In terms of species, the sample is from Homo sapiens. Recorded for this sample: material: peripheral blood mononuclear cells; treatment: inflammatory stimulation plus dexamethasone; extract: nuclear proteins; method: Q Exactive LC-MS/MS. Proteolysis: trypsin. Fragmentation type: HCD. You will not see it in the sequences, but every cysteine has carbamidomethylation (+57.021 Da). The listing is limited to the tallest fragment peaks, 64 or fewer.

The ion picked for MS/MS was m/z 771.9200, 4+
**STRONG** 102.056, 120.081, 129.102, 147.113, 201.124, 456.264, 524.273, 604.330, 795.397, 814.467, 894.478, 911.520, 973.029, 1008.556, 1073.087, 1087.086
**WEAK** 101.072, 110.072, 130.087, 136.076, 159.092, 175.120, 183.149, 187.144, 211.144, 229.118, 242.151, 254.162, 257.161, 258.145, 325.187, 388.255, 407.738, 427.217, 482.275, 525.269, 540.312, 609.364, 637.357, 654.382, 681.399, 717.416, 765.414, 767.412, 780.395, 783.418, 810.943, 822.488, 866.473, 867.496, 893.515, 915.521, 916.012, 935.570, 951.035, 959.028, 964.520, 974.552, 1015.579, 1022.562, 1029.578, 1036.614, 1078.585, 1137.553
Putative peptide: DLPRPSEVNETILRPLNVEPPLTDLQK selected as M+1 (very likely)
Bonds covered: 14 of 26
Taxon: Homo sapiens
Neutral mass: 3083.651 Da (M+1 peak)
Order taken from the database: D1-L2, P3-R4, P5-E7, V8-E10, T11-R14, P15-L16, T23-D24, L25-Q26
Identified fragments: y8 at 911.520 | y8++ at 456.264 | a2 at 201.124 | b17++ at 973.029 | y7 at 814.467 | b19++ at 1087.086 | y1-H2O at 129.102 | internal PPLTD at 524.273 | b7 at 795.397 | immonium E at 102.056 | y1 at 147.113 | y5 at 604.330 | b18++ at 1022.562 | y7++ at 407.738 | b16++ at 916.012 | internal LP-CO at 183.149 | b2 at 229.118 | b17-NH3++ at 964.520 | y18-H2O++ at 1029.578 | internal PLTD at 427.217 | b14++ at 810.943 | y3 at 388.255 | y1-NH3 at 130.087 | immonium Q at 101.072 | y8-H2O at 893.515 | internal LP at 211.144 | internal PLN at 325.187 | y2-NH3 at 258.145 | internal PPLTDL at 637.357 | y6 at 717.416 | b4 at 482.275 | parent-NH3++++ at 767.412 | internal LQ at 242.151 | b10 at 1137.553 | internal PR at 254.162 | y2-H2O at 257.161